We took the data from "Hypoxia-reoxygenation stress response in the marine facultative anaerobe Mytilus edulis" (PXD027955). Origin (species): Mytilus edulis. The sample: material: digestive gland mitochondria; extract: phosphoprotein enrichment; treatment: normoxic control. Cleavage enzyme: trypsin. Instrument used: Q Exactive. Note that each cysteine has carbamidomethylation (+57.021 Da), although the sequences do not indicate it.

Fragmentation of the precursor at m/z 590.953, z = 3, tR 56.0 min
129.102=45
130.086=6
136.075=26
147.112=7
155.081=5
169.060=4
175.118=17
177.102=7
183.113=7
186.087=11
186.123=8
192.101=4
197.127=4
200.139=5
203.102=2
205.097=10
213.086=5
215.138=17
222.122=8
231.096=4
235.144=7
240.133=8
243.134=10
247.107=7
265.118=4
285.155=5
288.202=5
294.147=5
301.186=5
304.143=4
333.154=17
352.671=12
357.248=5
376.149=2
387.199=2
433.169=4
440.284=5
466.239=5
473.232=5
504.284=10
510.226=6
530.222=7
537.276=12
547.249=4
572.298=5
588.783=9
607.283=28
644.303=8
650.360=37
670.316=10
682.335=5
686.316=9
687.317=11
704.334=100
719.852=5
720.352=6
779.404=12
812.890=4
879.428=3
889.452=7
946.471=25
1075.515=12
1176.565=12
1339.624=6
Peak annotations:
y1 175.118
y4 510.226
y5 607.283
y5^2 304.143
y6 704.334
y6^2 352.671
y8 889.452
y9 946.471
y10 1075.515
y11 1176.565
y11^2 588.783
y12 1339.624
y12^2 670.316
y13^2 719.852
b2 205.097
b3 333.154
y4-NH3^2 247.107
a2 177.102
int. PG 155.081
int. GQ 186.087
int. GK 186.123
int. TE-CO 203.102
int. TE-H2O 213.086
int. TE 231.096
int. YT 265.118
int. GQV 285.155
int. PGYD 433.169
int. PPGYD 530.222
imm(Y) 136.075
y13^2+i 720.352
First choice: FGQVYTEGGKPPGYDR (99%)
Modified residues: none; Explained intensity: 57%; Backbone bonds with an ion: 11 of 15; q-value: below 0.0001; Residues whose order the peaks leave open: F1-G2, G9-K10, G13-D15